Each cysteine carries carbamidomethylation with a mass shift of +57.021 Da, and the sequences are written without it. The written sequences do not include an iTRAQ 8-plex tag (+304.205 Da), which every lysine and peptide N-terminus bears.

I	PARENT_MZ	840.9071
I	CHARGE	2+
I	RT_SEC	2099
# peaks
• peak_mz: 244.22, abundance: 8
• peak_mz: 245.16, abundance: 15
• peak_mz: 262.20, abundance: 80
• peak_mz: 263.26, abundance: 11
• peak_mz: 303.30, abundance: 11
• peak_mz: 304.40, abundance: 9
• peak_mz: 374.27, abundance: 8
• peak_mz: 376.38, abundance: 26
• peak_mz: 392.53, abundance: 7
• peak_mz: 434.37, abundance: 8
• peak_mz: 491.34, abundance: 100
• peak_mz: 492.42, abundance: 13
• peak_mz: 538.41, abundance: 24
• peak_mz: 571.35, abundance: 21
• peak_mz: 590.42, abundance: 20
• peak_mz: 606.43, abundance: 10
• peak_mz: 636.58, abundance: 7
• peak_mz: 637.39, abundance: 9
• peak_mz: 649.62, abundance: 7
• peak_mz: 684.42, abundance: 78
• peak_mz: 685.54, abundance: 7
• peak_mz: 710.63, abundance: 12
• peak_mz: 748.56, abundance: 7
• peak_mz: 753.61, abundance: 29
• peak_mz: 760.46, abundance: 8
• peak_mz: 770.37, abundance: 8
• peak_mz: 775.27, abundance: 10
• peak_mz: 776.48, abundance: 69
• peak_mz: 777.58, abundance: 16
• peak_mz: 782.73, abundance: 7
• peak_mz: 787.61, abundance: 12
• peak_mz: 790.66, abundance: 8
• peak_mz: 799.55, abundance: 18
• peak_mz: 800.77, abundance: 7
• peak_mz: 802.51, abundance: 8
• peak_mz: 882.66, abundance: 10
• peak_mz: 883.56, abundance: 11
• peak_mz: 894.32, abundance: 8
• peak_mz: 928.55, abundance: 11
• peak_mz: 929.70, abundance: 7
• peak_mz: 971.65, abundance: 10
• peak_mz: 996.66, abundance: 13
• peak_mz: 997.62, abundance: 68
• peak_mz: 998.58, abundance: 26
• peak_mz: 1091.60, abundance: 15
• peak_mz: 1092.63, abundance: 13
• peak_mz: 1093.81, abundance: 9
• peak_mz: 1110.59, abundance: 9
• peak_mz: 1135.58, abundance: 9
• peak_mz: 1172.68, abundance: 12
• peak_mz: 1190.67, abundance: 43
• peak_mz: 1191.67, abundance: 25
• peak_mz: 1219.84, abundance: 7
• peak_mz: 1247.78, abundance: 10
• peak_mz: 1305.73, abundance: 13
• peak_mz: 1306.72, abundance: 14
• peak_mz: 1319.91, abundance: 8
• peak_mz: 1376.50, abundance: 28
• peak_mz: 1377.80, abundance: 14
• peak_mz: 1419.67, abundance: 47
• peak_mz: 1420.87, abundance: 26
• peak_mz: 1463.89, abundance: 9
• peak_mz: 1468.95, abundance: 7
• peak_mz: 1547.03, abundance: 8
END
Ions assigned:
y_2 262.20
y_4 434.37
y_5 571.35
y_6 684.42
y_7 799.55
y_8 928.55
y_9 1091.60
y_10 1190.67
y_11 1305.73
b_1 376.38
b_2 491.34
b_3 590.42
b_4 753.61
b_5 882.66
b_6 997.62
b_7 1110.59
b_8 1247.78
b_10 1419.67
b_10++ 710.63
y_2-H2O 244.22
y_2-NH3 245.16
y_10-H2O 1172.68
a_8 1219.84
b_2 M+1 492.42
y_6 M+1 685.54
y_8 M+1 929.70
b_6 M+1 998.58
y_10 M+1 1191.67
b_10 M+1 1420.87
Sequence: ADVYEDIHGDSR [99%]
Mods: only the fixed ones
Molecular formula: C64[13C]7H109N20[15N]O26
Theoretical neutral mass: 1679.8058 Da
Cleavages seen: 9 of 11
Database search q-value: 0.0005

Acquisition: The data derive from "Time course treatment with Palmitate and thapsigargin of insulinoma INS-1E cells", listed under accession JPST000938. The biological material was derived from Rattus rattus. Conditions of this sample: material: INS-1E insulinoma cells; strain: INS-1E. enzyme=trypsin. MS2 spectra: CID, acquired on LTQ Orbitrap Velos. Fragments were measured at unit resolution, so match them within 0.5 m/z.